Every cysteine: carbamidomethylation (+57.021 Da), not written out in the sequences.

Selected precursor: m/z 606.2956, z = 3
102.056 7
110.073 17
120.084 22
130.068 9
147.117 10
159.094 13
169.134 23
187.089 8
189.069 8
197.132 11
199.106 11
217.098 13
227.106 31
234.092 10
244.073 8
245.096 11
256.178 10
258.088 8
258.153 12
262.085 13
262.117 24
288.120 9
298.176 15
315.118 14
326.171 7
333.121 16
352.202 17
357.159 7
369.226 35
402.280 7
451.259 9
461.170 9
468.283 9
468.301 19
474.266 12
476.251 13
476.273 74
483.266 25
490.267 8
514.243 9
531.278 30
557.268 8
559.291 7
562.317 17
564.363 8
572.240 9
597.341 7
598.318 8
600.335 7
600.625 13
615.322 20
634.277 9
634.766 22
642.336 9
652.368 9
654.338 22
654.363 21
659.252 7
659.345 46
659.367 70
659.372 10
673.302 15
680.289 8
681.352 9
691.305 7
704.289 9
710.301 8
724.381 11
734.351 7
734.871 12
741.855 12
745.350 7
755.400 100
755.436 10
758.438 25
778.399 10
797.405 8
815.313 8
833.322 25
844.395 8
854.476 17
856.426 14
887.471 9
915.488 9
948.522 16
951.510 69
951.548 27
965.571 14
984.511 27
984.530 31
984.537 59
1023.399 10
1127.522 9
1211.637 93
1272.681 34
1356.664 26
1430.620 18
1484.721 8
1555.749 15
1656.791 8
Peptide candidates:
1. CTAQGWEPEVPCVRK: 90%
Modifications: only the fixed ones
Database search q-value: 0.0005
Order not fixed by the main ion series: G5-W6, V13-K15
Assignments:
y3 +VRK 402.280
y4 +C 562.317
y5 +P 659.367
y6 +V 758.438
y7 +E 887.471
y8 +P 984.530
y11 +GWE 1356.664
y12 +Q 1484.721
y13 +A 1555.749
y13(2+) 778.399
y14 +T 1656.791
b2 +CT 262.085
b3 +A 333.121
b6 +QGW 704.289
b7 +E 833.322
y5-NH3 642.336
y12-NH3(2+) 734.351
b2-H2O 244.073
b3-H2O 315.118
b7-H2O 815.313
a2 234.092
internal-PEV 326.171
internal-VPC 357.159
imm(E) 102.056
imm(W) 159.094
Probably mixed in: FNPVTGEVPPR, 2+, precursor 606.81. Ions: b2 262.117, y3 369.226, b7 745.350, y7 755.400, y8 854.476

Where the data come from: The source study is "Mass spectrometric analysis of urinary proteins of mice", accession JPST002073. Sample: Mus musculus. Recorded for this sample: material: urine. Proteins were digested with trypsin. The spectra were recorded on TripleTOF 5600.